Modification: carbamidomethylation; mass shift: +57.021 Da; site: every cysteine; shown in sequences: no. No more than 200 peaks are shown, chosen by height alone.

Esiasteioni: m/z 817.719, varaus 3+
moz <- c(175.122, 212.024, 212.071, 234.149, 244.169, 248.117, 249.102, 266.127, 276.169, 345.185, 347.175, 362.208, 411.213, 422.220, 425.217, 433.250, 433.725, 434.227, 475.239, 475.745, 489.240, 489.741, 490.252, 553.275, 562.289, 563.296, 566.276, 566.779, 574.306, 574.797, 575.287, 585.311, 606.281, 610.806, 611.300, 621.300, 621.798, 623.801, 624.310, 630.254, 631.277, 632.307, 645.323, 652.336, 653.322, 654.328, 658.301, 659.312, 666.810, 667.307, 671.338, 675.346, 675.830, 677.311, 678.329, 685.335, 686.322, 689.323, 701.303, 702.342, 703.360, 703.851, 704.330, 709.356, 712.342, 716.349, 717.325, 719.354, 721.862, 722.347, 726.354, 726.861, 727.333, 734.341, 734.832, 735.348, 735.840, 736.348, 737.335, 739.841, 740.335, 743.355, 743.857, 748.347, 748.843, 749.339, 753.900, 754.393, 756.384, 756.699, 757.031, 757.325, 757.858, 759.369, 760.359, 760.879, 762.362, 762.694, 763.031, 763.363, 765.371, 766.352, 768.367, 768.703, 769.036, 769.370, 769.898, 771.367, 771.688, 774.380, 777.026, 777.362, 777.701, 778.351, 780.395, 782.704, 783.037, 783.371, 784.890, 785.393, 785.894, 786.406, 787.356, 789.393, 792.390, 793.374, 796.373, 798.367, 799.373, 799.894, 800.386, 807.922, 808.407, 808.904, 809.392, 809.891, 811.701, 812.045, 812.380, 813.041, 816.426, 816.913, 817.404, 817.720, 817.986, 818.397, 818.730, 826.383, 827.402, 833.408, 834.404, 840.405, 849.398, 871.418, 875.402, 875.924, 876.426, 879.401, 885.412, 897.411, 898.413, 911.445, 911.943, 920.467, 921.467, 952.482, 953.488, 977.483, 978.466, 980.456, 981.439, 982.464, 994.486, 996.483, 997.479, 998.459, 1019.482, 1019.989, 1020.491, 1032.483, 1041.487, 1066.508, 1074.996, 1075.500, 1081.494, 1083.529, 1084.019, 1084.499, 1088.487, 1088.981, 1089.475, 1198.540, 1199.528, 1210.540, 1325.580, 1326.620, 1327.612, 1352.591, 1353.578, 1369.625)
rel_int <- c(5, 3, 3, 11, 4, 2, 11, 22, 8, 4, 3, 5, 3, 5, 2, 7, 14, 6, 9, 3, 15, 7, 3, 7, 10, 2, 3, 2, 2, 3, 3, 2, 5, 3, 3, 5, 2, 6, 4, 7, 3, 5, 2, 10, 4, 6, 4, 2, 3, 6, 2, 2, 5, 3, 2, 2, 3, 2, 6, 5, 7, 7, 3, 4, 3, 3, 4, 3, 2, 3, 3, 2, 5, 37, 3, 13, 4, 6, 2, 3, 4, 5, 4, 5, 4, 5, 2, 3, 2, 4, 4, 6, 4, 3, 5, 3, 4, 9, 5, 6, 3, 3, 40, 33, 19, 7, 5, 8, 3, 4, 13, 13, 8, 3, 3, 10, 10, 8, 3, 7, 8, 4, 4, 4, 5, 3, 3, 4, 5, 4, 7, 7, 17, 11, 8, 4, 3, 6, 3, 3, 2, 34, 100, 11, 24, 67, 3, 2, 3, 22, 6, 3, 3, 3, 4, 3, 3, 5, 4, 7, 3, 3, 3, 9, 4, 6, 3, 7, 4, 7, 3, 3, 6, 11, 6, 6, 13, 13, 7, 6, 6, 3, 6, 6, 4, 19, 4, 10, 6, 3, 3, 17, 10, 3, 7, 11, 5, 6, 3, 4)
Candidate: GREDGDAPVTKDETTCISQDTR
Reliability: highly likely, 90%
Alternative assignments: none
PTMs: only the fixed ones | Explained intensity: 11% | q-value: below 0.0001 | Protein: DIS3-like exonuclease 2 (DIS3L2, Q8IYB7) | Species: Homo sapiens
Peak identities:
175.12 → y1
276.17 → y2
606.28 → y5
621.30 → b12 2+
621.80 → b12 2+ isotope
630.25 → b6
677.31 → b13-NH3 2+
701.30 → b7
702.34 → y6-NH3
727.33 → y12 2+
778.35 → b15-NH3 2+
811.70 → precursor-H2O 3+
812.05 → precursor-NH3 3+
812.38 → precursor-NH3 3+ isotope
817.72 → precursor 3+
827.40 → y14 2+
875.92 → y15 2+
876.43 → y15 2+ isotope
879.40 → y7
897.41 → b9
898.41 → b9 isotope
911.45 → y16 2+
911.94 → y16 2+ isotope
980.46 → y8
981.44 → b10-NH3
998.46 → b10
1081.49 → y9
1088.49 → b20 2+
1088.98 → b20 2+ isotope
1089.48 → b20 2+ 2nd isotope
1210.54 → y10
1325.58 → y11
1352.59 → b13-H2O

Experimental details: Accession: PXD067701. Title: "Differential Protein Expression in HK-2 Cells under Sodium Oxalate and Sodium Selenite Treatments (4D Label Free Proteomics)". The sample originates from Homo sapiens. Sample details: strain: HK-2; material: cells. The peptides come from proteins digested with trypsin. Which instrument and fragmentation? Q Exactive and HCD.